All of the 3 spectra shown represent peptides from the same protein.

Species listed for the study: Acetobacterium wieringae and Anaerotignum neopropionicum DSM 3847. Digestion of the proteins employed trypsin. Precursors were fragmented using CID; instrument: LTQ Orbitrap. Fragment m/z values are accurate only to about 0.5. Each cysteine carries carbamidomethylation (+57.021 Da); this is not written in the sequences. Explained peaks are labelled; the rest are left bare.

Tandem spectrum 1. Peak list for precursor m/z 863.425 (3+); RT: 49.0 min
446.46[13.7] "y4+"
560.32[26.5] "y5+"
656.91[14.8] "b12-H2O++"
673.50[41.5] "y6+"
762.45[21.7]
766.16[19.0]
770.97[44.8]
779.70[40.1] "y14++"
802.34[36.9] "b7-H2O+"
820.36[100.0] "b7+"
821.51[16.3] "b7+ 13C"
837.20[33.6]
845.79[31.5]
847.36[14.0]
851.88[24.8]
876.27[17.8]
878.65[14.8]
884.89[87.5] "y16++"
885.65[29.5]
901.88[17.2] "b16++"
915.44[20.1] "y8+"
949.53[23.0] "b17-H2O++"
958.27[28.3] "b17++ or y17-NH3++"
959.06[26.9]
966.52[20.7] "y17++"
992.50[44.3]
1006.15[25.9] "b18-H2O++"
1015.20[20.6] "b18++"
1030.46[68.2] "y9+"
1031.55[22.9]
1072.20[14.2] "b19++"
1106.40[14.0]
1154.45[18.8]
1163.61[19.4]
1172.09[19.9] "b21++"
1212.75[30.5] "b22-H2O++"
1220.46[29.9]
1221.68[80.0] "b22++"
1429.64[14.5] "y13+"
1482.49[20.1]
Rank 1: AHFAETYPNQGNDIDEILNSLVK (0.99)

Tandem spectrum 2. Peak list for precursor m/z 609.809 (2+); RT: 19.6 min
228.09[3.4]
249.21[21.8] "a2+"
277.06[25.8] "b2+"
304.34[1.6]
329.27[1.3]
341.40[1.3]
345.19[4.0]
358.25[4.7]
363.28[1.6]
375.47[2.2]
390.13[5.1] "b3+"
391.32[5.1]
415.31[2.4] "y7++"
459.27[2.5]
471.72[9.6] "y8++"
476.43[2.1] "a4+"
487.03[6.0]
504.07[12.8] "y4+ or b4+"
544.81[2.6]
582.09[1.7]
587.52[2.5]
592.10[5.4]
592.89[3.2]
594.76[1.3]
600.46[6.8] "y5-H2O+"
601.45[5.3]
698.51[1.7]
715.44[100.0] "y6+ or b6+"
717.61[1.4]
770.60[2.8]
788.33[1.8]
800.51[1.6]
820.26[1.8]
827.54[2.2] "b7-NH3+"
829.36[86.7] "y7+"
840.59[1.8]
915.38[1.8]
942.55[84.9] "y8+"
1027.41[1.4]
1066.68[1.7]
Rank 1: YIINPNEAER (0.99)

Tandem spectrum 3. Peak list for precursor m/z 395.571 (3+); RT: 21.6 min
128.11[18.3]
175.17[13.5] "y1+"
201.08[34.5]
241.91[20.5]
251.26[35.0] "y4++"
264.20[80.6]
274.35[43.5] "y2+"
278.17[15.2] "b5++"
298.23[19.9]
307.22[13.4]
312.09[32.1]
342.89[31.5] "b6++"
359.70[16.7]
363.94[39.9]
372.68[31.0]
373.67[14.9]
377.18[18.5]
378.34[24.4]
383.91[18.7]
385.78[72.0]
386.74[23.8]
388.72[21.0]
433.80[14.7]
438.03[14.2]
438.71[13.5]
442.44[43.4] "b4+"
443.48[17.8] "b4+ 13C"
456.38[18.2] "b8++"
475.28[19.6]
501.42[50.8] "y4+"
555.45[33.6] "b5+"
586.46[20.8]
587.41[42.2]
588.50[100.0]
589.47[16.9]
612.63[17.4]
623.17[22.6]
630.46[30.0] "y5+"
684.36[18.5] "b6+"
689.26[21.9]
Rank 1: AKEIIENIVR (0.98)

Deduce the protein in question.
Polyribonucleotide nucleotidyltransferase (pnp, A0A1F2PEK1, Acetobacterium wieringae).

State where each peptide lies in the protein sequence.
YIINPNEAER (158-167), AHFAETYPNQGNDIDEILNSLVK (276-298), AKEIIENIVR (604-613).

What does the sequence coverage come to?
They cover 6% of the protein, 43 of its 692 residues.